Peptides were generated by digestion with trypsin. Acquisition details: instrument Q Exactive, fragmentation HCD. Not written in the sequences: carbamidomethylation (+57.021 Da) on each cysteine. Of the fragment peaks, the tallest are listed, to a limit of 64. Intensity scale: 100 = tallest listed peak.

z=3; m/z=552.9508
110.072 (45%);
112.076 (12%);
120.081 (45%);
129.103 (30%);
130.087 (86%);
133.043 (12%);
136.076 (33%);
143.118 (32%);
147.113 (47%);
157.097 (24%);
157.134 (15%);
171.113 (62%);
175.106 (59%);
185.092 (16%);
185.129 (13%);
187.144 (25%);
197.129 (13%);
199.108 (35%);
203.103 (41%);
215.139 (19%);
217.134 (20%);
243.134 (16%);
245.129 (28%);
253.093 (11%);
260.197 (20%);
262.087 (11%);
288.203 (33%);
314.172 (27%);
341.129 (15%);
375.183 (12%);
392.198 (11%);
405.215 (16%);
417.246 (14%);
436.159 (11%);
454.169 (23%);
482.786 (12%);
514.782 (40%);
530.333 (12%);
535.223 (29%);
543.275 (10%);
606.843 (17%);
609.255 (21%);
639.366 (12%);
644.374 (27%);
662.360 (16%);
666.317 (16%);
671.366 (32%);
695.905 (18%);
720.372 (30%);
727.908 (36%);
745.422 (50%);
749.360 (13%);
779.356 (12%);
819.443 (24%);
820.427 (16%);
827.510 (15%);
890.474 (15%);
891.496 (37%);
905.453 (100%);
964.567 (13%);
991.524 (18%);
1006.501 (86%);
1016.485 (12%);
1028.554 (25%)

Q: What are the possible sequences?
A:
- HDNSVITAVNNMTLK (99%)

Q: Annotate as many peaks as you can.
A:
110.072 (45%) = H immonium;
112.076 (12%) = unassigned;
120.081 (45%) = unassigned;
129.103 (30%) = y1-H2O;
130.087 (86%) = y1-NH3;
133.043 (12%) = unassigned;
136.076 (33%) = unassigned;
143.118 (32%) = unassigned;
147.113 (47%) = y1;
157.097 (24%) = unassigned;
157.134 (15%) = unassigned;
171.113 (62%) = unassigned;
175.106 (59%) = unassigned;
185.092 (16%) = unassigned;
185.129 (13%) = unassigned;
187.144 (25%) = unassigned;
197.129 (13%) = unassigned;
199.108 (35%) = unassigned;
203.103 (41%) = unassigned;
215.139 (19%) = unassigned;
217.134 (20%) = unassigned;
243.134 (16%) = unassigned;
245.129 (28%) = unassigned;
253.093 (11%) = b2;
260.197 (20%) = y2;
262.087 (11%) = unassigned;
288.203 (33%) = unassigned;
314.172 (27%) = unassigned;
341.129 (15%) = unassigned;
375.183 (12%) = b7-H2O++;
392.198 (11%) = unassigned;
405.215 (16%) = unassigned;
417.246 (14%) = unassigned;
436.159 (11%) = b4-H2O;
454.169 (23%) = b4;
482.786 (12%) = unassigned;
514.782 (40%) = unassigned;
530.333 (12%) = unassigned;
535.223 (29%) = b5-H2O;
543.275 (10%) = unassigned;
606.843 (17%) = unassigned;
609.255 (21%) = unassigned;
639.366 (12%) = unassigned;
644.374 (27%) = unassigned;
662.360 (16%) = unassigned;
666.317 (16%) = b6;
671.366 (32%) = unassigned;
695.905 (18%) = unassigned;
720.372 (30%) = y6;
727.908 (36%) = unassigned;
745.422 (50%) = unassigned;
749.360 (13%) = b7-H2O;
779.356 (12%) = unassigned;
819.443 (24%) = y7;
820.427 (16%) = unassigned;
827.510 (15%) = unassigned;
890.474 (15%) = y8;
891.496 (37%) = unassigned;
905.453 (100%) = unassigned;
964.567 (13%) = unassigned;
991.524 (18%) = y9;
1006.501 (86%) = unassigned;
1016.485 (12%) = unassigned;
1028.554 (25%) = unassigned

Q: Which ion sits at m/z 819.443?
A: The ion at m/z 819.443 is y7, corresponding to the last 7 residues (VNNMTLK), charge 1+.